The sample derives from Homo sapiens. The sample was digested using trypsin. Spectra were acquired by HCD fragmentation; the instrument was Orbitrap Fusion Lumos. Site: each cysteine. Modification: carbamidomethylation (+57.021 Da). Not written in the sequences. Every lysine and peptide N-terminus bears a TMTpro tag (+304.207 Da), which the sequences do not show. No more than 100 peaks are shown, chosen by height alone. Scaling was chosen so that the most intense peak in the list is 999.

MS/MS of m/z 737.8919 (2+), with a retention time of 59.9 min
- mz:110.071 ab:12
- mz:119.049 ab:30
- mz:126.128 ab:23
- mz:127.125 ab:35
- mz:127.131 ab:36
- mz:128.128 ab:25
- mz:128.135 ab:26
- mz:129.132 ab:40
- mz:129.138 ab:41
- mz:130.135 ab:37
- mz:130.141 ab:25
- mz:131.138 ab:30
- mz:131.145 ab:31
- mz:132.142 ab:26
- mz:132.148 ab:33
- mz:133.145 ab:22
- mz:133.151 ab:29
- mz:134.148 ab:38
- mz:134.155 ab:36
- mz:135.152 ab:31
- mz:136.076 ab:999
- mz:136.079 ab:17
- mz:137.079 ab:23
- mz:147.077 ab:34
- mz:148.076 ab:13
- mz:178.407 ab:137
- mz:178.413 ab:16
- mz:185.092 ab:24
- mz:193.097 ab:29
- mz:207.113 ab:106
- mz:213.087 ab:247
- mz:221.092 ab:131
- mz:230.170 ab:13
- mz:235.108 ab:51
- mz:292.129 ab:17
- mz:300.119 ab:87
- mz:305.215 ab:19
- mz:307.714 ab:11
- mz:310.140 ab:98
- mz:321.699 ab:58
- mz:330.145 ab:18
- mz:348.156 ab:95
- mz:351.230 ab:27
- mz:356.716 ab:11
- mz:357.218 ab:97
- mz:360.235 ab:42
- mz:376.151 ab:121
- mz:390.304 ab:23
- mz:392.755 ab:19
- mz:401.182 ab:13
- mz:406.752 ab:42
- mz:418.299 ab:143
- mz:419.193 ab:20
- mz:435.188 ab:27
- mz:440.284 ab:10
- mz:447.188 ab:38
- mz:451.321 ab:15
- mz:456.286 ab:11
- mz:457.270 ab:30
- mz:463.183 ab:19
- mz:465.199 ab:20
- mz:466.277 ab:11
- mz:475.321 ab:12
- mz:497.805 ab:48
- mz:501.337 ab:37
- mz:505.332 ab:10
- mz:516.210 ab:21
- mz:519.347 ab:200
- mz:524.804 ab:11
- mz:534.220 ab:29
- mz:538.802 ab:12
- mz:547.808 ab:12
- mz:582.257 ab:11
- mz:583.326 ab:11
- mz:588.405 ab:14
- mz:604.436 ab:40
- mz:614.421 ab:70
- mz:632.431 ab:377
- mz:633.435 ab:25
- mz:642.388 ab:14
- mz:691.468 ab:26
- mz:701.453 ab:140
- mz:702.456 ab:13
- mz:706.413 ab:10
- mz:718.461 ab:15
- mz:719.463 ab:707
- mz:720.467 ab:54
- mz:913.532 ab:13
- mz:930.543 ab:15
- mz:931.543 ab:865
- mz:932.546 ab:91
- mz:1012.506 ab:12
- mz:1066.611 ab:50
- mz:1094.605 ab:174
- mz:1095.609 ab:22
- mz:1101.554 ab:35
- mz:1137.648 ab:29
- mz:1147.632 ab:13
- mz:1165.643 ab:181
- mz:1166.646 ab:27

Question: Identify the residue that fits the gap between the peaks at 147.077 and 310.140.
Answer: The spacing of 163.063 matches tyrosine (Y), whose residue mass is 163.063.

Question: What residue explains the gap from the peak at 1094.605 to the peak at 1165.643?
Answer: The spacing comes out at 71.038. That corresponds to alanine (A), residue mass 71.037.

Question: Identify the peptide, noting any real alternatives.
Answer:
1. LTISPDYAYGA 0.99

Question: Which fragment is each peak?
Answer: tag reporter (126.13), tag reporter (127.13), tag reporter (127.13), tag reporter (128.13), tag reporter (128.14), tag reporter (129.13), tag reporter (129.14), tag reporter (130.14), tag reporter (130.14), tag reporter (131.14), tag reporter (131.15), tag reporter (132.14), tag reporter (132.15), tag reporter (133.15), tag reporter (133.15), tag reporter (134.15), tag reporter (134.16), tag reporter (135.15), imm. Y (136.08), imm. Y M+1 (137.08), y2 (147.08), int. SP (185.09), int. YG-28 (193.10), int. YA-28 (207.11), int. PD (213.09), int. YG (221.09), int. YA (235.11), y3-18 (292.13), int. SPD (300.12), intact tag (305.22), y3 (310.14), int. PDY (376.15), a1 (390.30), b1 (418.30), int. PDYA (447.19), int. SPDY (463.18), b2-18 (501.34), b2 (519.35), a3 (604.44), b3-18 (614.42), b3 (632.43), b3 M+1 (633.44), a4 (691.47), b4-18 (701.45), b4-18 M+1 (702.46), b4 (719.46), b4 M+1 (720.47), b6-18 (913.53), b6 (931.54), b6 M+1 (932.55), a7 (1066.61), b7 (1094.61), b7 M+1 (1095.61), a8 (1137.65), b8-18 (1147.63), b8 (1165.64), b8 M+1 (1166.65)

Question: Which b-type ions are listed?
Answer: b1, b2, b3, b4, b6, b7 and b8.

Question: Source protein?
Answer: Peptidyl-prolyl cis-trans isomerase FKBP1A (FKBP1A, P62942), residues 75 to 85; number of other genes with the same peptide: 1.